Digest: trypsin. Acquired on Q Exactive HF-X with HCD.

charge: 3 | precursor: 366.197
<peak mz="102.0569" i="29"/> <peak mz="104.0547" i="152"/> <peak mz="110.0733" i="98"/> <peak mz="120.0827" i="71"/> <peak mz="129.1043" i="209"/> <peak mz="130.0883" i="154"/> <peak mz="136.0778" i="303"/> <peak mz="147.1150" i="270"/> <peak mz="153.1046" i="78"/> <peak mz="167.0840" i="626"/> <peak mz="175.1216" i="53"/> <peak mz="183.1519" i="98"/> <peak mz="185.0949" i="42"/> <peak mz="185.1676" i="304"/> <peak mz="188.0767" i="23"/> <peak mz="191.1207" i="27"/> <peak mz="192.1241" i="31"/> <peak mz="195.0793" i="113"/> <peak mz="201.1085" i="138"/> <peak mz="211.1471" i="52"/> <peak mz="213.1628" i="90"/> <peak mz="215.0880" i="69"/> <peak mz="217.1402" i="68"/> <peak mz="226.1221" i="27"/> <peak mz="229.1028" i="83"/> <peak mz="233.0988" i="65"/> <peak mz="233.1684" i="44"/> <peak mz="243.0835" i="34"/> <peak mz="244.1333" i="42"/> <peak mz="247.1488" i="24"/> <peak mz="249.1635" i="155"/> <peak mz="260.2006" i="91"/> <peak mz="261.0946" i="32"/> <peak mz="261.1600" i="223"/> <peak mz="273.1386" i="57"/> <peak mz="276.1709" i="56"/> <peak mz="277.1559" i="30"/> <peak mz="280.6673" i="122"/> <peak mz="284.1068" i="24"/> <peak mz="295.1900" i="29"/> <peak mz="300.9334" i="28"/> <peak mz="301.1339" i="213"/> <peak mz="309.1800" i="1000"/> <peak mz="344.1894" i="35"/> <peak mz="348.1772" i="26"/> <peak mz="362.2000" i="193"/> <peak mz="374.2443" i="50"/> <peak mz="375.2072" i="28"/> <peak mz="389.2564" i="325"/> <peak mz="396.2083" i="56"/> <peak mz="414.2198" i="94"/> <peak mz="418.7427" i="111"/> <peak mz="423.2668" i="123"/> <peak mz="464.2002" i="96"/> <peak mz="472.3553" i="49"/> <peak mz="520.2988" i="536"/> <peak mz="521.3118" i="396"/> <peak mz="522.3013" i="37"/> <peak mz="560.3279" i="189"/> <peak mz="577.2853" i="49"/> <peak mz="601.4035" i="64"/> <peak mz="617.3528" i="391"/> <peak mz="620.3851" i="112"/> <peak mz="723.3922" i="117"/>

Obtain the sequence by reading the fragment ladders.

The neutral mass is 1095.569 Da for the 3+ precursor at m/z 366.197.

y series read C-terminus first; origin at water plus a proton (19.018):
y1 147.1150: +128.0972 = K
y2 260.2006: +113.0856 = L/I
y3 423.2668: +163.0662 = Y
y4 560.3279: +137.0611 = H
y5 723.3922: +163.0643 = Y
From the final y ion to the full peptide (MH+): 373.18 = a stretch that the mass alone does not identify

Reading, N- to C-terminus: (373.18 Da)YHYLK (unresolved stretches are given as masses). L stands for leucine or isoleucine, which have the same mass.

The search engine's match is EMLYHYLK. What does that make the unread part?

Gap 373.18 -> EML (373.167)
Peptide mass: 1095.542 Da (calculated).

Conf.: high, 90%
Assignments: [(102.06, "a1"), (104.05, "imm M"), (110.07, "imm H"), (129.10, "y1-H2O"), (130.09, "y1-NH3"), (136.08, "imm Y"), (147.12, "y1"), (233.10, "a2"), (243.08, "b2-H2O"), (260.20, "y2"), (261.09, "b2"), (280.67, "y4 2+"), (362.20, "y5 2+"), (414.22, "int(LYH)"), (418.74, "y6 2+"), (423.27, "y3"), (464.20, "int(YHY)"), (560.33, "y4"), (577.29, "int(LYHY)"), (723.39, "y5")]